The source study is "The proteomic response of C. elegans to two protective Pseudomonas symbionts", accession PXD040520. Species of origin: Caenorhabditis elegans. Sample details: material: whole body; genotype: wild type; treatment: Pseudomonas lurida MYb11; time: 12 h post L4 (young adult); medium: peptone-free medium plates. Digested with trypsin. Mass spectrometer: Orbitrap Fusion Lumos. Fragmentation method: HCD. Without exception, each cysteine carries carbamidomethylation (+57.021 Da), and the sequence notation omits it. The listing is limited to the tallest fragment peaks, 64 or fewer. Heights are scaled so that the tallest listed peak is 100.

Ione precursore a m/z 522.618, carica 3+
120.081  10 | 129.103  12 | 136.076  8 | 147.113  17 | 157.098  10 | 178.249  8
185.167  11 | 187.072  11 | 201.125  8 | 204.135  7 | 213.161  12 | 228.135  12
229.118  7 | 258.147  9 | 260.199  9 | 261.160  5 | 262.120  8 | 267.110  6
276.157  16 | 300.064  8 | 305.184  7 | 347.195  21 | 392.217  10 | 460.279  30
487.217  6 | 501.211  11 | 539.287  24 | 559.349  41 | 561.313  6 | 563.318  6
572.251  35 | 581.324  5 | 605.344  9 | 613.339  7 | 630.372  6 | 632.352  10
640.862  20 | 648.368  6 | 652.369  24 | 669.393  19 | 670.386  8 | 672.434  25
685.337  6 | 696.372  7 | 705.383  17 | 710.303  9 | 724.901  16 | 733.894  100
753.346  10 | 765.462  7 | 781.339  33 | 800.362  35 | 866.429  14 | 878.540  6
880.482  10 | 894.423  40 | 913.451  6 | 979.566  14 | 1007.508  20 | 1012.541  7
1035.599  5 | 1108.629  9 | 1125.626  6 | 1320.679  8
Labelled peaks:
y1 +K	147.113
y2 +E	276.157
y3 +A	347.195
y4 +L	460.279
y5 +V	559.349
y6 +I	672.434
y10	1108.629
y11^2+ +T	605.344
y12^2+ +A	640.862
y13^2+ +E	705.383
y14^2+ +G	733.894
b2 +VG	157.098
b7	710.303
b8 +A	781.339
b9 +L	894.423
b10 +I	1007.508
y12-NH3^2+	632.352
y13-H2O^2+	696.372
a2	129.103
a3	258.147
a8	753.346
a9	866.429
int IV-CO	185.167
int GE	187.072
int IV	213.161
Peptide candidates:
1. VGEATETALIVLAEK plus a sodium ion in place of a proton (+21.982 Da), site not determined - 0.90
Protein's organism: Caenorhabditis elegans | Precursor neutral mass: 1564.832 Da